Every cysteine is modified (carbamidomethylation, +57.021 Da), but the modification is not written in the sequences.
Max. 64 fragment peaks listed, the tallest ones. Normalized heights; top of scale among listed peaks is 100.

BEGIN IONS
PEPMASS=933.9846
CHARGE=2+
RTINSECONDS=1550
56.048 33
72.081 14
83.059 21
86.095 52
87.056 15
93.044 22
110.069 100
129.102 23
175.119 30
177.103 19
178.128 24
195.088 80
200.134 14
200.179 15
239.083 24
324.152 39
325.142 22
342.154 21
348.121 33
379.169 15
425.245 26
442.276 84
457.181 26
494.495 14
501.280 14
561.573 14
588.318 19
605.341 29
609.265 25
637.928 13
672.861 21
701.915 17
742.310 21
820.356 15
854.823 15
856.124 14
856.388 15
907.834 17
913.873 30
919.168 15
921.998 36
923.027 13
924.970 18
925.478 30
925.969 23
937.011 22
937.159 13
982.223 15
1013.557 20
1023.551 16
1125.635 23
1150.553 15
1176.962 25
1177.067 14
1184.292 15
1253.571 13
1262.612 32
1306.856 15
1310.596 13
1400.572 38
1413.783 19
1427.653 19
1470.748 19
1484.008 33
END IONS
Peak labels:
175.119,y1+ +R
442.276,y4+ +PGL
605.341,y5+ +Y
1125.635,y9+
195.088,b2+ +HG
342.154,b3+ +F
457.181,b4+ +D
742.310,b7+ +GLD
1262.612,b11+
425.245,y4-NH3+
588.318,y5-NH3+
924.970,p-H2O++
925.478,p-NH3++
86.095,immonium L/I
110.069,immonium H
First choice: HGFDGLDLFFLYPGLR (highly likely)
Mods: none | Molecular formula: C91H127N21O22 | Theoretical neutral mass: 1865.9465 Da | Error: +4.4 ppm | Share of listed intensity explained: 38% | Bond coverage: 7 of 15 | Specificity: one end was not made by the enzyme | Residues whose order the peaks leave open: H1-G2, G5-D7, L8-L11, P13-L15

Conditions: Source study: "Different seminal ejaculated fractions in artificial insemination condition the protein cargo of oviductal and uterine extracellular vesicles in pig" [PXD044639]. Sample organism: Sus scrofa domesticus. The protease here was trypsin. Fragmentation method: CID.